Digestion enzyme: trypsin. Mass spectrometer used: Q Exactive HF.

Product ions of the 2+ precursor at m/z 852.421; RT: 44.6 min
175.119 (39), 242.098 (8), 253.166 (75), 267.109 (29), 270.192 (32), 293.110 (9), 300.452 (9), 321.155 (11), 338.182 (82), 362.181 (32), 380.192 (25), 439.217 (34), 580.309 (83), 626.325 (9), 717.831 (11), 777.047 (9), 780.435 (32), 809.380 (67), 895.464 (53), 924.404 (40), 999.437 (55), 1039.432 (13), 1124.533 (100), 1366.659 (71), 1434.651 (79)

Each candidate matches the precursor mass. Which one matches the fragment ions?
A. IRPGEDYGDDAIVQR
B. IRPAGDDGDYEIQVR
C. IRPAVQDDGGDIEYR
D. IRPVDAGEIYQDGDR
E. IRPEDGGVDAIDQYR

Best fit: C
Matched b and y ions stand at 4 for A, 4 for B, 13 for C, 4 for D and 6 for E.

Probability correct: 99%
Ion assignments:
* 175.119 = y1
* 253.166 = b2-NH3
* 270.192 = b2
* 321.155 = y2-NH3
* 338.182 = y2
* 580.309 = y4
* 717.831 = y13++
* 780.435 = b7
* 809.380 = y7
* 895.464 = b8
* 924.404 = y8
* 1039.432 = y9
* 1124.533 = b11
* 1366.659 = b13
* 1434.651 = y13